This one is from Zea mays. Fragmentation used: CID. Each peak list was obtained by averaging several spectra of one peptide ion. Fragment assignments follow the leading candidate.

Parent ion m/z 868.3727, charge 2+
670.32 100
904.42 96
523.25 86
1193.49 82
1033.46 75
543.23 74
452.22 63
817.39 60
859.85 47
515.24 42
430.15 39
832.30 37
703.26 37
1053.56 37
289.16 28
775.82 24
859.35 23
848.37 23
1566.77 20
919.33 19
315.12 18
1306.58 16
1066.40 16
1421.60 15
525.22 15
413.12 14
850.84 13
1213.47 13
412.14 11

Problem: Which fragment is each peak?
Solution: 289.16 = y2, 452.22 = y3, 523.25 = y4, 670.32 = y5, 817.39 = y6, 904.42 = y7, 1033.46 = y8, 1193.49 = y9, 1306.58 = y10, 1421.60 = y11, 775.82 = y12++, 315.12 = b3, 430.15 = b4, 543.23 = b5, 703.26 = b6, 832.30 = b7, 919.33 = b8, 1066.40 = b9, 1213.47 = b10, 412.14 = b4-H2O, 413.12 = b4-NH3, 525.22 = b5-H2O, 515.24 = a5, 859.35 = precursor-H2O++, 859.85 = precursor-NH3++

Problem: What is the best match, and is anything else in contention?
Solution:
1) GQEDLC[Carbamidomethyl]ESFFAYNR (firm, 99%)

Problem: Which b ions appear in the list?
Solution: b3, b4, b5, b6, b7, b8, b9 and b10.

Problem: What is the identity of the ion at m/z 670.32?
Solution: Peak m/z 670.32 -> y5: the last 5 residues (FAYNR), charge 1+.

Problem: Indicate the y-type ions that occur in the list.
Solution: y2, y3, y4, y5, y6, y7, y8, y9, y10, y11 and y12.